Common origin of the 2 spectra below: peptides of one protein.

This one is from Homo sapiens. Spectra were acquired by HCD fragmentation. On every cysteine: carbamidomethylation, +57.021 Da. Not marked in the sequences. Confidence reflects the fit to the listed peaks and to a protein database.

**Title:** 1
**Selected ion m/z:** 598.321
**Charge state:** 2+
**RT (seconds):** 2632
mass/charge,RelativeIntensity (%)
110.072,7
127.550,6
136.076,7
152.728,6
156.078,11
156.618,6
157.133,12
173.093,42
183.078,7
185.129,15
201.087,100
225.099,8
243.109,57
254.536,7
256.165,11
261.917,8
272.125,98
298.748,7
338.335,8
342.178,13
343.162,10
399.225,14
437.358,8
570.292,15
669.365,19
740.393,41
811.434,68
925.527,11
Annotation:
imm H: 110.07
y1: 156.08
int AL-CO: 157.13
a2: 173.09
b2-H2O: 183.08
int AL: 185.13
b2: 201.09
y2-H2O: 225.10
y2: 243.11
int ALA: 256.17
b3: 272.13
y3: 342.18
int AVDI: 399.23
y5: 570.29
y6: 669.37
y7: 740.39
y8: 811.43
Proposed peptide: AEALAAVDIVSH, 0.99

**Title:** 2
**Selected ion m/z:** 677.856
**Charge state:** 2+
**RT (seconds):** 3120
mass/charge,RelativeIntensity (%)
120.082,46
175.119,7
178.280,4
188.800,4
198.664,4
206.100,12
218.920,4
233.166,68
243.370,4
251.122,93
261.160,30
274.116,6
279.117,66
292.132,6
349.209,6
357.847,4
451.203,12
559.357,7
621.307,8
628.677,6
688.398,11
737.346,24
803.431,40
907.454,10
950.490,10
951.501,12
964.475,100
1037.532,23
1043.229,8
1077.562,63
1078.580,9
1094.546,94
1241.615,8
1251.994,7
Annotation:
imm F: 120.08
y1: 175.12
a2: 233.17
b2: 261.16
y5: 559.36
y11++: 621.31
y6: 688.40
y7: 803.43
y8: 950.49
y8 isotope: 951.50
y9: 1037.53
y10: 1094.55
y11: 1241.62
Proposed peptide: IFGSFDESLLAR, 0.99

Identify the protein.
POU domain, class 4, transcription factor 3 (POU4F3, Q15319).

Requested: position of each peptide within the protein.
IFGSFDESLLAR (45-56), AEALAAVDIVSH (57-68).

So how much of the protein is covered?
24 of 338 residues, which is 7%.